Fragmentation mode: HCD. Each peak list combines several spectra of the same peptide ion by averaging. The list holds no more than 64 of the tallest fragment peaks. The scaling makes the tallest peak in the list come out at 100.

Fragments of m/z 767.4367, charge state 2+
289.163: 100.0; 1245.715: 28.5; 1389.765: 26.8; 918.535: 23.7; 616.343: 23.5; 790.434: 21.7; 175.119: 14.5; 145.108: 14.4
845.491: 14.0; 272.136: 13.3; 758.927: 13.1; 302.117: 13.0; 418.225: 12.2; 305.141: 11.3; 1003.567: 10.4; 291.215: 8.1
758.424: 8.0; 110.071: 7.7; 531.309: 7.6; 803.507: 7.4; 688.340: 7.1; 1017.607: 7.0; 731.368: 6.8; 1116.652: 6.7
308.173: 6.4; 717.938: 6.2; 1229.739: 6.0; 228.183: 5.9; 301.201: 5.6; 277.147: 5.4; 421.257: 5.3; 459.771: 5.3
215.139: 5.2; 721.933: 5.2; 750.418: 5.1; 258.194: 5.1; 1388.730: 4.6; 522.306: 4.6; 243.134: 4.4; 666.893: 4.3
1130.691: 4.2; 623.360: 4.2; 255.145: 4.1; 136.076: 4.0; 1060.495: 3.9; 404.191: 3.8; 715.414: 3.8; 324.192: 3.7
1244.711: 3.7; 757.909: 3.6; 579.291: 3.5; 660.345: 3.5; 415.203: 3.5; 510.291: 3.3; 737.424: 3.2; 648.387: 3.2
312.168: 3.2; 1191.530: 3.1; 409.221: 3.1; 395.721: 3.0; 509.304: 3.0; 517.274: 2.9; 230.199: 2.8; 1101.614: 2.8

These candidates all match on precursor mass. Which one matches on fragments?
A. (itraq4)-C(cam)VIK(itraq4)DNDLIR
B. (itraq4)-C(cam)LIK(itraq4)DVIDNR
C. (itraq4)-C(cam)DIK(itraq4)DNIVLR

The answer is B. The b and y ions that match come to 7 for A, 20 for B and 3 for C.

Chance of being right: 0.99
Interpreted peaks: y1 +R at 175.119, y2 +N at 289.163, y3 +D at 404.191, y4 +I at 517.274, y5 +V at 616.343, y6 +D at 731.368, y7 +K(itraq4) at 1003.567, y8 +I at 1116.652, y9 +L at 1229.739, b1 +(itraq4)-C(cam) at 305.141, b2 +L at 418.225, b3 +I at 531.309, b4 +K(itraq4) at 803.507, b5 +D at 918.535, b5++ at 459.771, b6 +V at 1017.607, b6++ at 509.304, b7 +I at 1130.691, b8 +D at 1245.715, b8++ at 623.360, y2-NH3 at 272.136, a1 at 277.147, parent-NH3++ at 758.927, cleaved tag at 145.108